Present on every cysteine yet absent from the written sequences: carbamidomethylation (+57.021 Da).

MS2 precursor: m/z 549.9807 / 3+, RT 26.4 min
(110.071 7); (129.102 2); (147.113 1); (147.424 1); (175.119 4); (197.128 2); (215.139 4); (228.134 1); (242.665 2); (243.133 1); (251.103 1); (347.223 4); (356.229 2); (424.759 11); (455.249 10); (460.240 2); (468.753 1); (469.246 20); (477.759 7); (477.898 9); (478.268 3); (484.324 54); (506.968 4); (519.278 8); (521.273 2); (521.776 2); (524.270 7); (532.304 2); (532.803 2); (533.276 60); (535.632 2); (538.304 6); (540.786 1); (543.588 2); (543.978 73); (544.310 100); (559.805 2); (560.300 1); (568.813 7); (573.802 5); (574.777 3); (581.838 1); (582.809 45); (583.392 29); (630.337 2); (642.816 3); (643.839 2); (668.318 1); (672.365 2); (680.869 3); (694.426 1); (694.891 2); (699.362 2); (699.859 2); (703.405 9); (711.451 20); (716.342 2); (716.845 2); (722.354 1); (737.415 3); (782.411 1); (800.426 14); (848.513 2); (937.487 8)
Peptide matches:
* ELSRVSQHQVPVLR [0.99]
Mods: none | Chemical formula: C71H122N24O21 | Monoisotopic mass: 1646.9216 Da | Matched intensity: 84% | Bonds covered: 11 of 13 | Measured neutral mass: 1646.920 Da
Interpreted peaks: 110.071 -> imm H; 175.119 -> y1; 197.128 -> int VP; 215.139 -> a2; 228.134 -> int QV; 242.665 -> y4++; 243.133 -> b2; 356.229 -> y6++; 424.759 -> y7++; 460.240 -> b8-H2O++; 469.246 -> b8++; 484.324 -> y4; 506.968 -> y13+++; 524.270 -> b9-H2O++; 532.304 -> y9++; 532.803 -> y9++ 13C; 533.276 -> b9++; 543.978 -> prec-H2O+++; 544.310 -> prec-NH3+++; 573.802 -> b10-H2O++; 581.838 -> y10++; 582.809 -> b10++; 583.392 -> y5; 672.365 -> b6; 680.869 -> b12++; 694.426 -> y6-NH3; 694.891 -> y12-NH3++; 703.405 -> y12++; 711.451 -> y6; 737.415 -> b13++; 782.411 -> b7-H2O; 800.426 -> b7; 848.513 -> y7; 937.487 -> b8

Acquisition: Sample conditions: run type: standard. For these spectra the fragmentation method was HCD. No biological sample was used; the peptides were synthesised.